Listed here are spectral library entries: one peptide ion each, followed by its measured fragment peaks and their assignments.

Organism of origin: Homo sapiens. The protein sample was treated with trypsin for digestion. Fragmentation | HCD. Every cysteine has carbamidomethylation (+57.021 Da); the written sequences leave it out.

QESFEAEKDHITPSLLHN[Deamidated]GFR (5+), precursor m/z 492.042
173.092:111 "internal EA-CO",
175.118:243 "y1",
185.091:118 "internal PS",
195.076:234,
201.087:66 "internal EA",
201.123:176 "internal SL",
207.112:658 "internal SF-CO",
212.103:113,
213.086:183,
215.138:113 "internal IT",
221.128:387,
235.107:129 "internal SF",
235.143:93,
240.097:114 "b2-H2O",
241.081:172 "b2-NH3",
249.123:129,
253.092:119 "internal DH",
280.164:150 "internal PSL-H2O",
298.176:180 "internal PSL",
307.144:69,
316.150:285 "y5++",
347.852:136 "y9+++",
372.691:135 "y6++",
377.227:492,
379.207:790 "y3",
411.258:104 "internal PSLL",
429.177:114,
465.754:119,
466.547:102,
472.277:118,
472.754:230 "y8++",
477.205:122 "y4-NH3",
488.445:100 "p-H2O^5",
494.234:999 "y4",
521.276:894 "y9++",
543.313:65,
550.774:165,
562.797:109 "y10-H2O++",
568.577:238,
568.912:304,
569.253:124,
571.802:271 "y10++",
578.260:126,
578.747:202,
592.252:404 "b10-H2O++",
603.242:155 "b5-H2O",
607.300:104,
608.740:73,
612.649:162 "y16+++",
616.307:539,
622.931:266,
631.291:763 "y5",
649.994:128,
655.666:153 "y17+++",
655.995:241 "y17+++ iso1",
664.271:127,
736.381:110,
744.379:354 "y6",
753.446:131,
764.409:136,
795.393:101,
857.455:153 "y7",
1041.552:148 "y9",
1142.586:101 "y10"
Certainty: 99%